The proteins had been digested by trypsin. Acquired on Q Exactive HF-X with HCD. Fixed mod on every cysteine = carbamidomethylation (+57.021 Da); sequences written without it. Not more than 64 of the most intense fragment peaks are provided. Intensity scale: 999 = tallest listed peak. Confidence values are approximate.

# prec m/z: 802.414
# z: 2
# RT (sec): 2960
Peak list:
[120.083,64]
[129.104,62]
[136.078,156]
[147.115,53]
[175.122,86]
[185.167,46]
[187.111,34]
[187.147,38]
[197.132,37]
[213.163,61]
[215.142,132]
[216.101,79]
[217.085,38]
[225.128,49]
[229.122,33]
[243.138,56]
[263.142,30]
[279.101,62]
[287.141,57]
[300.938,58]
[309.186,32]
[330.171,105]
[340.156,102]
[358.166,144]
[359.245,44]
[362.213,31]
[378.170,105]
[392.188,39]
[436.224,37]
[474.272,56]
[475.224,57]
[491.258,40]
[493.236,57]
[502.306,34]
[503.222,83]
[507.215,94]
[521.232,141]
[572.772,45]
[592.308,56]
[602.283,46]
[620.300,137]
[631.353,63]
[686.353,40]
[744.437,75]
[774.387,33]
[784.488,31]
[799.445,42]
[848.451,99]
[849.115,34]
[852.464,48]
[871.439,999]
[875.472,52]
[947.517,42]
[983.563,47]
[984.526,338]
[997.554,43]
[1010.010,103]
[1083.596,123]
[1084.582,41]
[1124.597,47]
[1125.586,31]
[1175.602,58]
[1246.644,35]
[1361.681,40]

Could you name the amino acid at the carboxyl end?
Arginine (R)

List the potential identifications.
EIDYVIPANDDAIR
Chance of being right: 99%

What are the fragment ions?
y1 175.122, y3 359.245, y4 474.272, y7 774.387, y8 871.439, y8++ 436.224, y9 984.526, y10 1083.596, y12 1361.681, b2 243.138, b3 358.166, b4 521.232, b5 620.300, b2-H2O 225.128, b3-H2O 340.156, b4-H2O 503.222, a2 215.142, a3 330.171, a4 493.236, a5 592.308, internal VI-CO 185.167, internal VI 213.163, internal ID 229.122, internal YV 263.142, internal DY 279.101, internal DYV 378.170, internal IDY 392.188, internal IDYV 491.258, immonium Y 136.078

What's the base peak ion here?
The identity of the m/z 871.439 peak is y8: the last 8 residues (PANDDAIR), charge 1+.

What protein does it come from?
Small ribosomal subunit protein uS2 (rpsB, A0A1D2K665, Brochothrix thermosphacta), residues 195 to 208.

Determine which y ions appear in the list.
y1, y3, y4, y7, y8, y9, y10 and y12.

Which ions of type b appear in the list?
b2, b3, b4 and b5.